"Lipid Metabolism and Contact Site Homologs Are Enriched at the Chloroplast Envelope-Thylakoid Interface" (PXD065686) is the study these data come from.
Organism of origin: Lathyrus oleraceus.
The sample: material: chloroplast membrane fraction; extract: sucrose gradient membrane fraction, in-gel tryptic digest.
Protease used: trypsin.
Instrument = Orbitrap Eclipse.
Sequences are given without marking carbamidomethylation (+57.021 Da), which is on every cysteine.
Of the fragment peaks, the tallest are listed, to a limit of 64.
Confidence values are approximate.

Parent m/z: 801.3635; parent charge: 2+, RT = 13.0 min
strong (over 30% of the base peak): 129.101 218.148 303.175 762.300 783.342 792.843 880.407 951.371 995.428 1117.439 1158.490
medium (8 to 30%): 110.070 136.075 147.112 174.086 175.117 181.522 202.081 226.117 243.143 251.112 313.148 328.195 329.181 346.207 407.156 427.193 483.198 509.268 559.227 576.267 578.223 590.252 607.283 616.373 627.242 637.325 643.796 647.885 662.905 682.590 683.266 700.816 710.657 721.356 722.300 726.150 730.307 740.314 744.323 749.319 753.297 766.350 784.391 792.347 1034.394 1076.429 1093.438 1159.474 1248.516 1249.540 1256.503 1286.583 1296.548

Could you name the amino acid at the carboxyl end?
Residue: lysine (K).

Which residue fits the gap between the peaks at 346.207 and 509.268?
The gap is 163.061, which matches tyrosine (Y), residue mass 163.063.

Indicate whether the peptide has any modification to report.
No, none.

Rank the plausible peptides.
NSNKYDNEQYQAK [0.99]

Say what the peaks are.
y1-H2O 129.101; Imm-Y 136.075; y1 147.112; a2 174.086; b2 202.081; y2 218.148; int. NK 243.143; y3-H2O 328.195; y3-NH3 329.181; y3 346.207; b4-NH3 427.193; b8++ 483.198; y4 509.268; b5-NH3 590.252; b5 607.283; y5 637.325; y10++ 643.796; y11++ 700.816; b6 722.300; y12++ 744.323; y6 766.350; parent-H2O++ 792.347; parent-NH3++ 792.843; y7 880.407; y8 995.428; b9-NH3 1076.429; b9 1093.438; y9 1158.490; b10 1256.503; y10 1286.583

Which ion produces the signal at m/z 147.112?
Assignment for m/z 147.112: y1, i.e. the last residue (K), charge 1+.

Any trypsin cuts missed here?
Missed sites: 1, after K4.

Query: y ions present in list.
y1, y2, y3, y4, y5, y6, y7, y8, y9, y10, y11 and y12.

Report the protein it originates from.
Peroxisomal biogenesis factor (KIW84_033723, A0A9D4XWM4, Pisum sativum), residues 161 to 173.